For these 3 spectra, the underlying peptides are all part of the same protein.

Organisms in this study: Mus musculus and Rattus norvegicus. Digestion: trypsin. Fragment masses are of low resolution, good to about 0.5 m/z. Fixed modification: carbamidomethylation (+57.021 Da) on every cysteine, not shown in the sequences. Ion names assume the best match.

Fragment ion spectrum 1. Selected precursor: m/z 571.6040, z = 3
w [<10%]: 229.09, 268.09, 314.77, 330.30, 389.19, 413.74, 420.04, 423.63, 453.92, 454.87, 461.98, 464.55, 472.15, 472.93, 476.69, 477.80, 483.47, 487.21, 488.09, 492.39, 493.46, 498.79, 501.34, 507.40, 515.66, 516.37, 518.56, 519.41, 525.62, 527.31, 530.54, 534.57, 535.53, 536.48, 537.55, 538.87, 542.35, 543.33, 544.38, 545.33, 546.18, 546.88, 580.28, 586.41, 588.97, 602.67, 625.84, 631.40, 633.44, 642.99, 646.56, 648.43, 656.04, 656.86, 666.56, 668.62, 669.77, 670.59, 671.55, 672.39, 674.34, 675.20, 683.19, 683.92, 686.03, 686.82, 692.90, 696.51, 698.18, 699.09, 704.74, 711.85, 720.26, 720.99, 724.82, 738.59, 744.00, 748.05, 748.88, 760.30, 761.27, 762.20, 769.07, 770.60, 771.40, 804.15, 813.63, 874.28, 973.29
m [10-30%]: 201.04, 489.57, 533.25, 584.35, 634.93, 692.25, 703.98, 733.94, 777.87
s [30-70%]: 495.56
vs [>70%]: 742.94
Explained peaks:
- 201.04: a2
- 495.56: y12^3
- 533.25: y13^3
- 584.35: y9^2
- 634.93: y10^2
- 692.25: y11^2
- 742.94: y12^2
Assignment: DITDTHSWEREPAR (confidence 99%)

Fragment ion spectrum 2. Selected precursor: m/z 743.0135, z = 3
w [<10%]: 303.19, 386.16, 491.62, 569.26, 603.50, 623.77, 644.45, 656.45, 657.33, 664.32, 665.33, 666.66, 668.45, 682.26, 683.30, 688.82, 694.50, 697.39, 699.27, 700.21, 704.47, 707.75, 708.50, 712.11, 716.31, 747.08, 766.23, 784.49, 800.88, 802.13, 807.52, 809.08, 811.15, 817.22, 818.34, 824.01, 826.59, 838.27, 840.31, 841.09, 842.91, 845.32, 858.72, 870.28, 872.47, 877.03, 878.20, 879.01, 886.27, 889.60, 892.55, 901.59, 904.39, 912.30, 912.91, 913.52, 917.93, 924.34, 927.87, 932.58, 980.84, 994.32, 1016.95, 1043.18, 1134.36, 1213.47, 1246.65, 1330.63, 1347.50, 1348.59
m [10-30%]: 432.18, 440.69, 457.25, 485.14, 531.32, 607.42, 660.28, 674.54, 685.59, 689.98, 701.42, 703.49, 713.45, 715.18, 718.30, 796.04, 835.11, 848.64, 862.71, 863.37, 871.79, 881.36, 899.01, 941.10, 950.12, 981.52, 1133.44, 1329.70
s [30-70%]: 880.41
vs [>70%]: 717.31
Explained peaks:
- 303.19: y2
- 386.16: b4
- 432.18: y3
- 440.69: y7^2
- 457.25: a5
- 485.14: b5
- 531.32: y4
- 623.77: b12^2
- 660.28: y5
- 674.54: b13^2
- 683.30: b7-H2O
- 699.27: y6-H2O
- 701.42: b7
- 713.45: y12^2
- 717.31: y6
- 718.30: y6 isotope
- 784.49: b15^2
- 871.79: y15^2
- 880.41: y7
- 881.36: y7 isotope
- 941.10: y17-H2O^2
- 950.12: y17^2
- 981.52: y8
- 1043.18: y18^2
- 1133.44: b11
- 1134.36: b11 isotope
- 1246.65: b12
- 1347.50: b13
- 1348.59: b13 isotope
Assignment: AAWGVSETESDLTYGEVEQR (confidence 90%)

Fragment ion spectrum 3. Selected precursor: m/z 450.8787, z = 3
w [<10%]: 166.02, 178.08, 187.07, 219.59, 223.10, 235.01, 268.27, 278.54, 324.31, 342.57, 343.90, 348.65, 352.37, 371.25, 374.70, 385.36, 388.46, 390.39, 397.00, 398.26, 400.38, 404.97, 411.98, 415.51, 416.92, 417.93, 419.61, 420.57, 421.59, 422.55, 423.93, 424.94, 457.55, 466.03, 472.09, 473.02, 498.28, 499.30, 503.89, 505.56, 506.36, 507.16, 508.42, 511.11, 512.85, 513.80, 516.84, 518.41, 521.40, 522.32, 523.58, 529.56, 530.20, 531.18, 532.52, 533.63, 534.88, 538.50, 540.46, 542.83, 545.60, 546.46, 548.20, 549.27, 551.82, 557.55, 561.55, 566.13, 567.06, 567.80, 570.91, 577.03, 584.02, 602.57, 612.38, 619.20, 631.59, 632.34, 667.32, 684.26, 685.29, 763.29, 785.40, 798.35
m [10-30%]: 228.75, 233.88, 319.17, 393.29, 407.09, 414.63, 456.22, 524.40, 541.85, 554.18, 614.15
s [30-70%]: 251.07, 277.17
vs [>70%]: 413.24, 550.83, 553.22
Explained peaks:
- 228.75: y4^2 or y6^3
- 251.07: b2
- 277.17: y5^2
- 319.17: y3
- 393.29: y7^2
- 413.24: y11^3
- 456.22: y4
- 541.85: y10-H2O^2
- 550.83: y10^2
- 553.22: y5
- 554.18: y5 isotope
- 684.26: y6
- 685.29: y6 isotope
- 785.40: y7
- 798.35: b7
Assignment: LHGEETMPHSGR (confidence 99%)

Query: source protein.
Voltage-gated inwardly rectifying potassium channel KCNH7 (Kcnh7, Q9ER47, Mus musculus).

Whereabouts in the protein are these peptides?
LHGEETMPHSGR (964-975), DITDTHSWEREPAR (987-1000), AAWGVSETESDLTYGEVEQR (1014-1033).

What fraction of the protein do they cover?
46 of 1195 residues, which is 4%.